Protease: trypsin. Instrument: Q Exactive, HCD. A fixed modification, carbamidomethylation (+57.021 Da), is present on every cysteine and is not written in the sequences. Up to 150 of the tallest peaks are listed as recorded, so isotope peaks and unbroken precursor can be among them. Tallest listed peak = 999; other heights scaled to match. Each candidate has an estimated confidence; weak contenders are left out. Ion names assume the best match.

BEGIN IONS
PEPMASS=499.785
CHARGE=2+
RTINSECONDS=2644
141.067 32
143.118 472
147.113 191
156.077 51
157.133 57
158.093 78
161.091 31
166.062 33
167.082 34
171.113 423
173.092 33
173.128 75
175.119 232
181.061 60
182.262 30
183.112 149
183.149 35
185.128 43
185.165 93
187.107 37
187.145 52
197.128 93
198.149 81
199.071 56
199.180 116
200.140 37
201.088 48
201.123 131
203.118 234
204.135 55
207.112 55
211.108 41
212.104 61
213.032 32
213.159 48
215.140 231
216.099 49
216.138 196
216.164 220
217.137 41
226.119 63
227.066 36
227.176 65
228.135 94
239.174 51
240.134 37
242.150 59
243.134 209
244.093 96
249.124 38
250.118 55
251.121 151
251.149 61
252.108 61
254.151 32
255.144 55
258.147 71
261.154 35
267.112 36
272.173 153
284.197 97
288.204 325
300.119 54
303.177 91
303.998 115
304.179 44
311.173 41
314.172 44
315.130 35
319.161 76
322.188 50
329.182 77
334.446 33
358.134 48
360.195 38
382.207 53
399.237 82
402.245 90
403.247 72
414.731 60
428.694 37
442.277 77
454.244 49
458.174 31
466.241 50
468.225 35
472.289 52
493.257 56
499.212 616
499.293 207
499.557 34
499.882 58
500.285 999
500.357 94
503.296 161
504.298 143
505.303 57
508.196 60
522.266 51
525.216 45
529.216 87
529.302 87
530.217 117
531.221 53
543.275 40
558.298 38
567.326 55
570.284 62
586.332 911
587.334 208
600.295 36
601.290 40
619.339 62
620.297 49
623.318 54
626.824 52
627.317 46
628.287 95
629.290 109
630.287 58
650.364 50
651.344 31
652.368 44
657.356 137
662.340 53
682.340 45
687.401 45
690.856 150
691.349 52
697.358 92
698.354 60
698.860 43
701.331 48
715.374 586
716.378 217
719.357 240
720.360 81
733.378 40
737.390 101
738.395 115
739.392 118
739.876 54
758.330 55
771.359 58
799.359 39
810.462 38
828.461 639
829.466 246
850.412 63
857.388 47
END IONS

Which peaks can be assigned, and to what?
143.118 is a2; 158.093 is y1-NH3; 171.113 is b2; 175.119 is y1; 240.134 is internal-SGL-H2O; 255.144 is y2-NH3; 258.147 is internal-SGL; 272.173 is y2; 284.197 is b3; 414.731 is y8^2; 442.277 is y4; 586.332 is y6; 587.334 is y6 13C; 697.358 is y7-H2O; 715.374 is y7; 716.378 is y7 13C; 828.461 is y8; 829.466 is y8 13C

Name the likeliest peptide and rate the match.
AVLEGSGLPR, 99%

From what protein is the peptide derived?
Tudor domain-containing protein 3 (TDRD3, Q2HJG4), residues 416 to 425.